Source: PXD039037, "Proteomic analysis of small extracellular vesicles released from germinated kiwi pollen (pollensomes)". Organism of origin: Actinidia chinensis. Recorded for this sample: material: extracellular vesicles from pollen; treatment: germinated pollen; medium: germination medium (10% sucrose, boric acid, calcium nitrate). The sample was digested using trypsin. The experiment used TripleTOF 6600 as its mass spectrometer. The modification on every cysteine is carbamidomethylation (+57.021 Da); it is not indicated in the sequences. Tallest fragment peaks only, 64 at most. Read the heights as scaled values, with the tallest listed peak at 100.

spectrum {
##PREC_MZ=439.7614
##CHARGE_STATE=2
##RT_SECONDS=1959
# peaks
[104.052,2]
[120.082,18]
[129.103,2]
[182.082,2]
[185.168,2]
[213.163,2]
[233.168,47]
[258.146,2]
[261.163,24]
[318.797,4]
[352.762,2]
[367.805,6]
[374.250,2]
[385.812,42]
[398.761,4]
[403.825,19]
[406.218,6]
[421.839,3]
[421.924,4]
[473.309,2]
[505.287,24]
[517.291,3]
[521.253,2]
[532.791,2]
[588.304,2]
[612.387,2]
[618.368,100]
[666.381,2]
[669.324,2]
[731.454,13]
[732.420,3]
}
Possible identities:
#1 FLLVMQK, 0.50
#2 FLIVMQK, 0.50
Measured neutral mass: 877.508 Da
Fragment ions (best match): [(104.052, "M immonium"), (120.082, "F immonium"), (129.103, "y1-H2O"), (185.168, "int(LV-CO)"), (213.163, "int(LV)"), (233.168, "a2"), (258.146, "y2-NH3"), (261.163, "b2"), (374.250, "b3"), (406.218, "y3"), (473.309, "b4"), (505.287, "y4"), (618.368, "y5"), (731.454, "y6"), (732.420, "b6")]